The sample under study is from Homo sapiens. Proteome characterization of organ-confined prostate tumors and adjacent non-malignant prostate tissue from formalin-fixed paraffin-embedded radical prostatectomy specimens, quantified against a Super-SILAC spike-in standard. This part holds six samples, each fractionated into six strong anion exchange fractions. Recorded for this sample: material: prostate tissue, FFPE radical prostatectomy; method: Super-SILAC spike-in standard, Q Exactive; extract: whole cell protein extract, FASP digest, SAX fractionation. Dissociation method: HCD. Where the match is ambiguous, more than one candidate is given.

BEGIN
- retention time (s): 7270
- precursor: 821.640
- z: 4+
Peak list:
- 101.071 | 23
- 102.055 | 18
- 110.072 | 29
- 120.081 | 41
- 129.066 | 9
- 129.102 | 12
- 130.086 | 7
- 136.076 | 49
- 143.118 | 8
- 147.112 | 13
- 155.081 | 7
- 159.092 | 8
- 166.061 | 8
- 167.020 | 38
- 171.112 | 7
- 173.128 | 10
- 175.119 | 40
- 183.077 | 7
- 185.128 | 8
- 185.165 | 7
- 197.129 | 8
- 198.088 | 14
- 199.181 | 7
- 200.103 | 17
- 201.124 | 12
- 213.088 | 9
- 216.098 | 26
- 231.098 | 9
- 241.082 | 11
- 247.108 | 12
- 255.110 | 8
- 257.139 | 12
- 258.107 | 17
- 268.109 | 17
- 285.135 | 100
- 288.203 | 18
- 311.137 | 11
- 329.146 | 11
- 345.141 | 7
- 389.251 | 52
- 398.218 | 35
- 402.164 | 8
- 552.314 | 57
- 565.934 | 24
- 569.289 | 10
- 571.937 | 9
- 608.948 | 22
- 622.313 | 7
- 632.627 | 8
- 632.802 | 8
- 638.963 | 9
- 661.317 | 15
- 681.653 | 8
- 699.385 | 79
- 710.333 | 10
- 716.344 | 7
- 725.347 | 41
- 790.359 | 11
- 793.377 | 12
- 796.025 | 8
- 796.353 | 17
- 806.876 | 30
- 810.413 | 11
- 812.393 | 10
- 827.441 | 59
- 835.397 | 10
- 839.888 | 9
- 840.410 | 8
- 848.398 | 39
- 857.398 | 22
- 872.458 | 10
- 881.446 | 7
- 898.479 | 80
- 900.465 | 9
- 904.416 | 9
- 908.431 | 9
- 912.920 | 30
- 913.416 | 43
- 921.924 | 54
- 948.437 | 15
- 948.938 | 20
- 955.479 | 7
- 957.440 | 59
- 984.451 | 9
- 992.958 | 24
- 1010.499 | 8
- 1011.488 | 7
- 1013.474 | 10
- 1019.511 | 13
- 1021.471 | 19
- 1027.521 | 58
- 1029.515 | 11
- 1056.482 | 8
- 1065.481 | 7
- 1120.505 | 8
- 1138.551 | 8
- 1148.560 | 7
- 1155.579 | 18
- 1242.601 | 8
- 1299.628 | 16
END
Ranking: {"FHIGSNALNHTEQYTEAAGSQEAQFYTLR": "99%"}
PTMs: none
Theoretical neutral mass: 3282.5330 Da
Cleavages seen: 19 of 28
Source protein: Xaa-Arg dipeptidase (PM20D2, Q8IYS1)
Annotation: {"101.071": "imm. Q", "102.055": "imm. E", "110.072": "imm. H", "120.081": "imm. F", "129.066": "int AG", "136.076": "imm. Y", "143.118": "int IG-CO", "171.112": "int IG", "175.119": "y1", "185.128": "int AL", "198.088": "int SQ-H2O", "200.103": "int AQ", "213.088": "int TE-H2O", "216.098": "int SQ", "231.098": "int TE", "257.139": "a2", "258.107": "int EQ", "285.135": "b2", "288.203": "y2", "311.137": "int FY", "329.146": "int QEA", "345.141": "int SQE", "389.251": "y3", "398.218": "b3", "402.164": "int GSQE", "552.314": "y4", "569.289": "y9-H2O 2+", "571.937": "b15 3+", "661.317": "b12 2+", "699.385": "y5", "710.333": "b20 3+", "716.344": "b13-H2O 2+", "725.347": "b13 2+", "796.025": "b22 3+", "796.353": "b22 3+ 13C", "806.876": "b14 2+", "810.413": "y6-NH3", "827.441": "y6", "848.398": "b15-H2O 2+", "857.398": "b15 2+", "881.446": "y7-NH3", "898.479": "y7", "912.920": "b16-H2O 2+", "913.416": "b16-NH3 2+", "921.924": "b16 2+", "948.437": "b17-H2O 2+", "948.938": "b17-H2O 2+ 13C", "957.440": "b17 2+", "984.451": "b18-NH3 2+", "992.958": "b18 2+", "1010.499": "y8-NH3", "1021.471": "b19 2+", "1027.521": "y8", "1056.482": "b20-NH3 2+", "1120.505": "b21-NH3 2+", "1138.551": "y9-NH3", "1155.579": "y9", "1242.601": "y10", "1299.628": "y11"}